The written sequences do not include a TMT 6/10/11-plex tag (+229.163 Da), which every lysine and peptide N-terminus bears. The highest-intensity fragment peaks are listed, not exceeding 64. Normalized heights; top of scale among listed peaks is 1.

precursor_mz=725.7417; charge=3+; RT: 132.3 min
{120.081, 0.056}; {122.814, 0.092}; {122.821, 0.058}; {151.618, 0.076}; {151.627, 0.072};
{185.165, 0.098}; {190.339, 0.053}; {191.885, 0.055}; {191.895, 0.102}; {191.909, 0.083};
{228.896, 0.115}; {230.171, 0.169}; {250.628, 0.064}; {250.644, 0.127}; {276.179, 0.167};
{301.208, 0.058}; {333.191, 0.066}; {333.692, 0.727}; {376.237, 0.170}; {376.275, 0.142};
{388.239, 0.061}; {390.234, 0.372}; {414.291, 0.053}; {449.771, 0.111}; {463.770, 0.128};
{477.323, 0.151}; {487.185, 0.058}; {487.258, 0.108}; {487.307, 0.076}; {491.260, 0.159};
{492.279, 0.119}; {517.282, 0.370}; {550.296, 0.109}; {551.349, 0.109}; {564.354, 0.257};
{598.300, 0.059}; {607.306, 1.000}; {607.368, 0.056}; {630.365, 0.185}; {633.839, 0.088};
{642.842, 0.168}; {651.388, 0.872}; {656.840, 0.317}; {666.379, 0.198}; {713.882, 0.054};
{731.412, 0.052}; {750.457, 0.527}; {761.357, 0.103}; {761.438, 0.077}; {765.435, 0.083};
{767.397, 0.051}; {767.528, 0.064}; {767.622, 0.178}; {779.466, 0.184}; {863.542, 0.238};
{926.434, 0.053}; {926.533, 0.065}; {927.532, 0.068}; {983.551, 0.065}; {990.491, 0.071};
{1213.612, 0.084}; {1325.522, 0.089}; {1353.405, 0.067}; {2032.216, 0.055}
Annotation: 376.28 y1 +K; 477.32 y2 +T; 564.35 y3 +S; 651.39 y4 +S; 750.46 y5 +V; 863.54 y6 +L; 301.21 b1 +A; 414.29 b2 +I; 551.35 b3 +H; 276.18 b3(2+); 666.38 b4 +D; 333.69 b4(2+); 779.47 b5 +L; 390.23 b5(2+); 926.53 b6 +F; 463.77 b6(2+); 983.55 b7 +G; 492.28 b7(2+); 1213.61 b9 +DD; 607.31 b9(2+); 656.84 b10(2+) +V; 598.30 b9-H2O(2+); 120.08 imm F; 230.17 tag ion; 927.53 b6 isotope
Proposed peptide: AIHDLFGDDVLVSSTK
Certainty: 0.99
Also possible: n/a
Formula: C92[13C]8H161N21[15N]2O30 | Precursor mass error: +2.0 ppm | Cleavages seen: 14 of 15 | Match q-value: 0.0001 | Precursor neutral mass: 2174.203 Da | Order not shown by the fragments: none

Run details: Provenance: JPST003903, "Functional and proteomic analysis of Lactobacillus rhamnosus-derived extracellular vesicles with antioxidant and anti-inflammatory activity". Material from Lacticaseibacillus rhamnosus was analysed. The study compares the proteomes of naturally secreted extracellular vesicles (EVs) and artificially generated cell-derived vesicles (CDVs) from a water kefir isolate of Lactobacillus rhamnosus. The vesicle types were also compared in antioxidant and anti-inflammatory cell assays. Six samples were TMT 6-plex labelled and pooled into one LC-MS/MS run. The sample: strain: BS-Pro-8 (KCTC 15876BP); material: bacterial vesicles (extracellular vesicles and cell-derived vesicles, pooled); method: TMT 6-plex, nano-LC C18, Orbitrap Exploris 480; tmt channels: extracellular vesicles and cell-derived vesicles. Protein cleavage by trypsin. Fragmented using HCD.